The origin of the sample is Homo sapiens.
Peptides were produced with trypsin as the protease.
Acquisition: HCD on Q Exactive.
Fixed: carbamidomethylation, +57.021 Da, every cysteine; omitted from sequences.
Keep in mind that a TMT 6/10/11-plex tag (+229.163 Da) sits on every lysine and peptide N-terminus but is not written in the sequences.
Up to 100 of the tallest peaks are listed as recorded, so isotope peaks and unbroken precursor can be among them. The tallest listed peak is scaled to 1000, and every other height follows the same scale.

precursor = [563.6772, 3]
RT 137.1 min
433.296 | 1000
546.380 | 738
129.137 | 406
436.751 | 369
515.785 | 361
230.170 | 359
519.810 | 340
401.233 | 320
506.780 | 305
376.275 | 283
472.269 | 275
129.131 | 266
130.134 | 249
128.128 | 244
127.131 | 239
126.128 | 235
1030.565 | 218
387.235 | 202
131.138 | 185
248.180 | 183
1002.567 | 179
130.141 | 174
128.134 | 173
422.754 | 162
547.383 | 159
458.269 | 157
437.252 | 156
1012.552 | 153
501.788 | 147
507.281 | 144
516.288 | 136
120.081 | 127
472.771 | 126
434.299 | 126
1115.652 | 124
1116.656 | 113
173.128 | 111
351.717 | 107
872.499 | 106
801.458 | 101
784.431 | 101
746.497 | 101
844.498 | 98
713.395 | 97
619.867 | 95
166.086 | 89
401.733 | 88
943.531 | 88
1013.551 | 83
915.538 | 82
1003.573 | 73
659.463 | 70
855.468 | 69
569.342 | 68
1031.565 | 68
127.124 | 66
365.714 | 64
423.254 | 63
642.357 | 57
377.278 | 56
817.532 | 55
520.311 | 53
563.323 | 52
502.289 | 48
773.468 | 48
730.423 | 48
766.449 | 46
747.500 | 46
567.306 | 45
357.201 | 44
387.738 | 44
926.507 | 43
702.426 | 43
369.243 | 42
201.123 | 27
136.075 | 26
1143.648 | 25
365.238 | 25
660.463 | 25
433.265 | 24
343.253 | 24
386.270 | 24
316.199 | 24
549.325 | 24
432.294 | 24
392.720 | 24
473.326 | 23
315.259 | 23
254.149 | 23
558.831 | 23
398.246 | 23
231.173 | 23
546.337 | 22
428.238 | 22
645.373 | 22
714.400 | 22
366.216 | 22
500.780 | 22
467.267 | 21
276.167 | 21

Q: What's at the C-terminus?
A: The residue is lysine (K).

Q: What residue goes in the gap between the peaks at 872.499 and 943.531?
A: Spacing 71.032 -> alanine (A), residue mass 71.037.

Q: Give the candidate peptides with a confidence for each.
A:
- RLCAAAASILGK (prob. 99%)

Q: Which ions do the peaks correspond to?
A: 376.28 [y(1)], 433.30 [y(2)], 546.38 [y(3)], 659.46 [y(4)], 746.50 [y(5)], 817.53 [y(6)], 386.27 [b(1)], 730.42 [b(4)], 365.71 [b(4)++], 801.46 [b(5)], 401.23 [b(5)++], 872.50 [b(6)], 436.75 [b(6)++], 943.53 [b(7)], 472.27 [b(7)++], 1030.57 [b(8)], 515.79 [b(8)++], 1143.65 [b(9)], 365.24 [y(5)-NH3++], 642.36 [b(3)-NH3], 713.40 [b(4)-NH3], 357.20 [b(4)-NH3++], 784.43 [b(5)-NH3], 392.72 [b(5)-NH3++], 855.47 [b(6)-NH3], 428.24 [b(6)-NH3++], 926.51 [b(7)-NH3], 1012.55 [b(8)-H2O], 506.78 [b(8)-H2O++], 619.87 [b(10)-H2O++], 702.43 [a(4)], 773.47 [a(5)], 844.50 [a(6)], 915.54 [a(7)], 1002.57 [a(8)], 1115.65 [a(9)], 173.13 [internal-SI-CO], 201.12 [internal-SI], 230.17 [whole tag], 126.13 [tag reporter], 127.12 [tag reporter], 127.13 [tag reporter], 128.13 [tag reporter], 128.13 [tag reporter], 129.13 [tag reporter], 129.14 [tag reporter], 130.13 [tag reporter], 130.14 [tag reporter], 131.14 [tag reporter], 231.17 [whole tag isotope], 366.22 [b(4)++ isotope], 377.28 [y(1) isotope], 401.73 [b(5)++ isotope], 434.30 [y(2) isotope], 437.25 [b(6)++ isotope], 472.77 [b(7)++ isotope], 507.28 [b(8)-H2O++ isotope], 516.29 [b(8)++ isotope], 547.38 [y(3) isotope], 660.46 [y(4) isotope], 714.40 [b(4)-NH3 isotope], 747.50 [y(5) isotope], 1003.57 [a(8) isotope], 1013.55 [b(8)-H2O isotope], 1031.57 [b(8) isotope], 1116.66 [a(9) isotope]

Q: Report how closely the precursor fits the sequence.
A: The mass error is -4.4 ppm, as the calculated m/z is 563.6797.

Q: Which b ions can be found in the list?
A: b1, b4, b5, b6, b7, b8 and b9.